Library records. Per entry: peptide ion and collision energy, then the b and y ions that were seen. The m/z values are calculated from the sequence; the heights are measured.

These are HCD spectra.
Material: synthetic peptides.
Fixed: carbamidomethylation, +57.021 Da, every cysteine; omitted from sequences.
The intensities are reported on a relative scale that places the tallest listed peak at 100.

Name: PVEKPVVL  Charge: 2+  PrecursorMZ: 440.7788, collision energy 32
    783.50,23 "y7"
    749.46,18 "b7"
    684.43,27 "y6"
    650.39,52 "b6"
    555.39,19 "y5"
    551.32,11 "b5"
    454.27,61 "b4"
    427.29,73 "y4"
    375.23,18 "b7²⁺"
    330.24,2 "y3"
    326.17,38 "b3"
    325.70,33 "b6²⁺"
    276.16,7 "b5²⁺"
    231.17,49 "y2"
    197.13,100 "b2"
    132.10,41 "y1"

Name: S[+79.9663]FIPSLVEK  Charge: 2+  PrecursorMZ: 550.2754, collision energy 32
    785.48,9 "y7"
    672.39,100 "y6"
    575.34,3 "y5"
    488.31,2 "y4"
    428.16,9 "b3"
    393.24,3 "y7²⁺"
    375.22,4 "y3"
    336.70,11 "y6²⁺"
    315.07,7 "b2"
    276.16,3 "y2"
    147.11,4 "y1"

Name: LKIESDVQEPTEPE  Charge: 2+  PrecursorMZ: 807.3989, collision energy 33
    1369.68,4 "b12"
    1240.64,1 "b11"
    1042.54,8 "b9"
    913.50,4 "b8"
    785.44,4 "b7"
    686.37,3 "b6"
    572.26,5 "y5"
    484.31,2 "b4"
    374.16,1 "y3"
    355.27,2 "b3"
    245.11,100 "y2"
    242.19,3 "b2"
    148.06,7 "y1"

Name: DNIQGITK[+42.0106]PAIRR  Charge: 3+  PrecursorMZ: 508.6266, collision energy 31
    883.55,1 "y7"
    647.90,25 "y11²⁺"
    612.39,6 "y5"
    591.36,78 "y10²⁺"
    527.33,100 "y9²⁺"
    498.82,9 "y8²⁺"
    442.28,18 "y7²⁺"
    391.75,3 "y6²⁺"
    343.16,7 "b3"
    306.70,3 "y5²⁺"
    230.08,38 "b2"
    175.12,5 "y1"